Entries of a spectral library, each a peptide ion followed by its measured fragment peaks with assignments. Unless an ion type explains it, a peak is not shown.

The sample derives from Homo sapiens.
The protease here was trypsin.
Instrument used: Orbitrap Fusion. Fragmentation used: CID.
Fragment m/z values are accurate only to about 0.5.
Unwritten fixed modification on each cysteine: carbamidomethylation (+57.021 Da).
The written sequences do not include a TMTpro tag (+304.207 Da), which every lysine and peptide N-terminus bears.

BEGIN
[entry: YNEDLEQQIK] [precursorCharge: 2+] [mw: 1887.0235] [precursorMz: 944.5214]
451.31 ... 0.63 [y(1)]
468.28 ... 0.22 [b(1)]
564.42 ... 0.30 [y(2)]
675.39 ... 0.11 [y(3)-NH3]
692.43 ... 0.13 [y(3)]
711.32 ... 0.22 [b(3)]
803.52 ... 0.15 [y(4)-NH3]
820.46 ... 0.32 [y(4)]
826.34 ... 1.00 [b(4)]
827.29 ... 0.22 [b(4) 13C]
931.52 ... 0.57 [y(5)-H2O]
935.80 ... 0.78 [parent-H2O^2]
1062.71 ... 0.64 [y(6)]
1063.74 ... 0.24 [y(6) 13C]
1068.55 ... 0.44 [b(6)]
1069.45 ... 0.13 [b(6) 13C]
1177.67 ... 0.29 [y(7)]
1196.58 ... 0.23 [b(7)]
1306.75 ... 0.11 [y(8)]
1324.72 ... 0.45 [b(8)]
1325.67 ... 0.18 [b(8) 13C]
1420.80 ... 0.29 [y(9)]
1421.81 ... 0.15 [y(9) 13C]
1437.75 ... 0.78 [b(9)]
1438.74 ... 0.32 [b(9) 13C]
END
Estimated confidence: 99%

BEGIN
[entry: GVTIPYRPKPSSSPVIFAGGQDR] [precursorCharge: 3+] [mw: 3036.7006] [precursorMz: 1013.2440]
461.35 ... 0.15 [b(2)]
562.29 ... 0.19 [b(3)]
657.42 ... 0.10 [b(4)-H2O]
675.45 ... 0.23 [b(4)]
990.16 ... 0.11 [b(13)^2]
1059.63 ... 0.12 [y(10)]
1144.67 ... 0.11 [b(16)^2]
1182.41 ... 0.74 [y(19)^2]
1218.29 ... 0.15 [b(17)^2]
1289.16 ... 0.16 [y(21)^2]
1417.77 ... 0.13 [y(14)]
1432.25 ... 1.00 [b(22)^2]
END
Estimated confidence: 99%

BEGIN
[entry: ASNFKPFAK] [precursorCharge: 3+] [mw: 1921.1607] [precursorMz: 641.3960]
451.33 ... 0.10 [y(1)]
522.36 ... 0.08 [y(2)]
577.47 ... 0.04 [b(3)]
578.94 ... 1.00 [b(5)^2]
627.39 ... 0.09 [b(6)^2]
635.46 ... 0.15 [parent-H2O^3]
673.48 ... 0.05 [y(6)^2]
736.42 ... 0.11 [b(8)^2]
766.52 ... 0.45 [y(4)]
767.51 ... 0.17 [y(4) 13C]
774.03 ... 0.09 [y(8)^2]
END
Estimated confidence: 99%

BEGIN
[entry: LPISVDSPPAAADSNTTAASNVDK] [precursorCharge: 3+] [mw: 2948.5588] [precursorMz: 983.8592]
418.33 ... 0.24 [b(1)]
419.33 ... 0.04 [b(1) 13C]
451.38 ... 0.16 [y(1)]
566.40 ... 0.39 [y(2)]
567.33 ... 0.09 [y(2) 13C]
628.57 ... 0.18 [b(3)]
629.51 ... 0.06 [b(3) 13C]
665.53 ... 0.12 [y(3)]
779.56 ... 0.19 [y(4)]
780.52 ... 0.05 [y(4) 13C]
813.69 ... 0.04 [b(14)^2]
814.60 ... 0.13 [b(5)]
835.28 ... 0.06 [y(14)^2]
866.56 ... 0.48 [y(5)]
867.56 ... 0.14 [y(5) 13C]
912.27 ... 0.06 [b(16)-H2O^2]
921.15 ... 0.30 [b(16)^2]
929.59 ... 0.10 [b(6)]
930.54 ... 0.07 [b(6) 13C]
937.62 ... 0.30 [y(6)]
938.63 ... 0.12 [y(6) 13C]
958.73 ... 0.09 [y(17)-H2O^2]
962.78 ... 0.19 [b(17)-H2O^2]
967.63 ... 0.32 [y(17)^2]
1008.61 ... 0.15 [y(7)]
1009.62 ... 0.07 [y(7) 13C]
1016.67 ... 0.42 [b(7)]
1017.74 ... 0.17 [b(7) 13C]
1033.80 ... 0.13 [b(19)-H2O^2]
1042.91 ... 0.16 [b(19)^2]
1068.69 ... 0.09 [y(19)^2]
1086.39 ... 0.05 [b(20)^2]
1109.68 ... 0.08 [y(8)]
1161.87 ... 0.06 [y(21)^2]
1183.91 ... 0.09 [b(22)-H2O^2]
1192.98 ... 1.00 [b(22)^2]
1266.94 ... 0.14 [y(23)^2]
1281.83 ... 0.07 [b(10)]
1352.81 ... 0.08 [b(11)]
1353.92 ... 0.05 [b(11) 13C]
1423.90 ... 0.07 [b(12)]
1424.90 ... 0.04 [b(12) 13C]
END
Estimated confidence: 99%